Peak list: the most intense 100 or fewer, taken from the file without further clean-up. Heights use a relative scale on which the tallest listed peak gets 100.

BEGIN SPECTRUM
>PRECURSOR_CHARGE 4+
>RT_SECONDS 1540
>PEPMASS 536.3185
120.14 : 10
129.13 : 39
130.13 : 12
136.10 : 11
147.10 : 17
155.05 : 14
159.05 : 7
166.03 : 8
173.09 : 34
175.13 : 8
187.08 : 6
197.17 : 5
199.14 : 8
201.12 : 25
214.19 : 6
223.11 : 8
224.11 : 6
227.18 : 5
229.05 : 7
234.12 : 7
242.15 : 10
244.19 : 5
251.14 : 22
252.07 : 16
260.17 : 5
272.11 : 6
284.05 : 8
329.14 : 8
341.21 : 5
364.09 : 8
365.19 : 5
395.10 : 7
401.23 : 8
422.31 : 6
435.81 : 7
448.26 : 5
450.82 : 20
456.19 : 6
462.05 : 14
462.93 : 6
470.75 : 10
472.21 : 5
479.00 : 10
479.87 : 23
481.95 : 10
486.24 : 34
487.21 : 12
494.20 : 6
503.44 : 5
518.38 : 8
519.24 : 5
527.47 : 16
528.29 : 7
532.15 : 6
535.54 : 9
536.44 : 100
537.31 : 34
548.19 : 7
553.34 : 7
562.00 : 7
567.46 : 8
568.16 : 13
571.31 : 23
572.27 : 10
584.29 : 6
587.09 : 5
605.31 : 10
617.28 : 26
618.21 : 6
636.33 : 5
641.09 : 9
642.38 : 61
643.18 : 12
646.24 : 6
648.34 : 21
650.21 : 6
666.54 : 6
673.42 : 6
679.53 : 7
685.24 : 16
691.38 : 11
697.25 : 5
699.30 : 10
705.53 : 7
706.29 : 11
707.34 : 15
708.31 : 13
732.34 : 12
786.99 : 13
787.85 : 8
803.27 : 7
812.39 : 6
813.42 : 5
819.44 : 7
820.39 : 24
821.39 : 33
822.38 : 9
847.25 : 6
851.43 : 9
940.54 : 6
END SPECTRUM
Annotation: y1-H2O (129.13), a2 (173.09), b2 (201.12), y5 (571.31), y16+++ (648.34), y1 (147.10), y9++ (527.47), Y immonium (136.10), y5 isotope (572.27), y12+++ or y8++ (470.75), y6 (699.30), y11++ (641.09), b3 (329.14), y7 (812.39), y8 (940.54), y2 (260.17)
Rank 1: AEQIKYENLLQLKPTILK
Confidence in the match: 99%
Molecular formula: C99H168N24O28
Monoisotopic mass: 2141.2460 Da
Precursor mass error: -0.5 ppm
Share of listed intensity explained: 21%
Cleavages seen: 10 of 17
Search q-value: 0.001

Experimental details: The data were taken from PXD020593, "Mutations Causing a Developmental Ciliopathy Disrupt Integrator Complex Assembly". Species listed for the study: Drosophila melanogaster and Homo sapiens. The study identifies INTS13 germline variants in families with an oral-facial-digital ciliopathy and tests how they affect Integrator complex assembly. These runs are affinity pull-downs from nuclear extracts of S2 cells expressing tagged wild-type INTS13, the two patient-derived INTS13 variants, or INTS15, compared with control pull-downs, to identify co-purifying Integrator subunits. Cleaved with trypsin. The experiment used Orbitrap Fusion as its mass spectrometer. Fragment masses are of low resolution, good to about 0.5 m/z.